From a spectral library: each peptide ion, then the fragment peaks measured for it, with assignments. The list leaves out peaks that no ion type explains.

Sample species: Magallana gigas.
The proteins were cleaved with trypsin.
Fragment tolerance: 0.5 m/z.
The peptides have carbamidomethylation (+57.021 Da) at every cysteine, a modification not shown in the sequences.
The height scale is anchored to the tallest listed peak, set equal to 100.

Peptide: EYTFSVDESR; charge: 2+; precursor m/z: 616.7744
moz:262.2, rel:10, label:y2
moz:265.2, rel:6, label:a2
moz:293.2, rel:6, label:b2
moz:376.2, rel:22, label:b3-H2O
moz:391.3, rel:9, label:y3
moz:470.9, rel:21, label:y8^2
moz:506.3, rel:100, label:y4
moz:507.3, rel:15, label:y4 iso1
moz:523.2, rel:37, label:b4-H2O
moz:524.1, rel:10, label:b4-H2O iso1
moz:605.2, rel:44, label:y5
moz:606.4, rel:18, label:y5 iso1
moz:607.7, rel:62, label:p-H2O^2
moz:610.3, rel:6, label:b5-H2O
moz:674.4, rel:5, label:y6-H2O
moz:692.4, rel:98, label:y6
moz:693.4, rel:26, label:y6 iso1
moz:709.4, rel:11, label:b6-H2O
moz:710.4, rel:5, label:b6-H2O iso1
moz:727.4, rel:5, label:b6
moz:839.4, rel:29, label:y7
moz:840.4, rel:12, label:y7 iso1
moz:940.4, rel:24, label:y8
moz:941.4, rel:9, label:y8 iso1
moz:953.3, rel:7, label:b8-H2O
Confidence: confident, 99%

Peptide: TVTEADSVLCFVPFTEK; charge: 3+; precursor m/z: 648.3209
moz:311.3, rel:12, label:y5^2
moz:458.9, rel:21, label:b9^2
moz:514.3, rel:20, label:y8^2
moz:538.9, rel:13, label:b10^2
moz:570.9, rel:23, label:y9^2
moz:603.5, rel:17, label:b11-H2O^2 or y5-H2O
moz:612.4, rel:19, label:b11^2
moz:621.4, rel:100, label:y5
moz:622.4, rel:19, label:y5 iso1
moz:662.0, rel:63, label:b12^2
moz:720.4, rel:32, label:y6
moz:803.3, rel:18, label:b8
moz:834.4, rel:12, label:b15^2
moz:867.5, rel:27, label:y7
moz:871.9, rel:28, label:y15^2
moz:1027.5, rel:11, label:y8
moz:1076.5, rel:16, label:b10
moz:1223.7, rel:11, label:b11
Confidence: confident, 99%